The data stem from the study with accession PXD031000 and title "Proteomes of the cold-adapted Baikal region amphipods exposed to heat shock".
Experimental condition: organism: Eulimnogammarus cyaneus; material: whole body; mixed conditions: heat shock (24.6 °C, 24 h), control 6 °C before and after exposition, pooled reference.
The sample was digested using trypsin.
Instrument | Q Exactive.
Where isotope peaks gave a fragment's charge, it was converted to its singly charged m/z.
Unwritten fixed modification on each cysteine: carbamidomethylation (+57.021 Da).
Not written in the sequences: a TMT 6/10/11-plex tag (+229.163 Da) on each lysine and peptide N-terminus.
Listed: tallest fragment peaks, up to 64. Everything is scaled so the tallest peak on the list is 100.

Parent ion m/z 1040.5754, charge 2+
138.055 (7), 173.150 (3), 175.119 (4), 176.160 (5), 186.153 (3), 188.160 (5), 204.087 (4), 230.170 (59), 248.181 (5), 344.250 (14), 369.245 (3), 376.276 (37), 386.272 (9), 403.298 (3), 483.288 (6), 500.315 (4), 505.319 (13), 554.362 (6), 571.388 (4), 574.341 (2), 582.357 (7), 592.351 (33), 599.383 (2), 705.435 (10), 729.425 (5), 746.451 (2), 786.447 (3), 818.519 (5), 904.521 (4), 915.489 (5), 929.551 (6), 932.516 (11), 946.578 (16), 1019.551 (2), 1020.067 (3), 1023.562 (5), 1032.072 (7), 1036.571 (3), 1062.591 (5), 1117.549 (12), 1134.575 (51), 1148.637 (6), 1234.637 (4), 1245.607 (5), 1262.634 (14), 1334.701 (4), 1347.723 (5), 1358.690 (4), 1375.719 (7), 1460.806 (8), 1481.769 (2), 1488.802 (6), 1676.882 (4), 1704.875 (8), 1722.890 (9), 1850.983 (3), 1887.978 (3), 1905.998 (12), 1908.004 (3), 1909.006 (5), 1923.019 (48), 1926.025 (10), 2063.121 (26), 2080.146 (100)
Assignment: RNVFGESDQLISEK, probability 99%
Chemical formula: C85[13C]8H152N22[15N]2O29
Calculated monoisotopic mass: 2079.1366 Da
Mass error: -0.2 ppm
Share of listed intensity explained: 71%
Fragment assignments:
138.055 7 ?
173.150 3 ?
175.119 4 ?
176.160 5 ?
186.153 3 ?
188.160 5 ?
204.087 4 ?
230.170 59 cleaved tag
248.181 5 ?
344.250 14 ?
369.245 3 ?
376.276 37 y1
386.272 9 b1
403.298 3 ?
483.288 6 b2-NH3
500.315 4 b2
505.319 13 y2
554.362 6 ?
571.388 4 a3
574.341 2 y3-H2O
582.357 7 b3-NH3
592.351 33 y3
599.383 2 b3
705.435 10 y4
729.425 5 b4-NH3
746.451 2 b4
786.447 3 b5-NH3
818.519 5 y5
904.521 4 a6
915.489 5 b6-NH3
929.551 6 y6-NH3
932.516 11 b6
946.578 16 y6
1019.551 2 b7
1020.067 3 ?
1023.562 5 ?
1032.072 7 parent-NH3 2+
1036.571 3 ?
1062.591 5 ?
1117.549 12 b8-NH3
1134.575 51 b8
1148.637 6 y8
1234.637 4 a9
1245.607 5 b9-NH3
1262.634 14 b9
1334.701 4 y10
1347.723 5 a10
1358.690 4 b10-NH3
1375.719 7 b10
1460.806 8 a11
1481.769 2 y11
1488.802 6 b11
1676.882 4 y13-H2O
1704.875 8 b13
1722.890 9 ?
1850.983 3 ?
1887.978 3 ?
1905.998 12 ?
1908.004 3 ?
1909.006 5 ?
1923.019 48 ?
1926.025 10 ?
2063.121 26 ?
2080.146 100 parent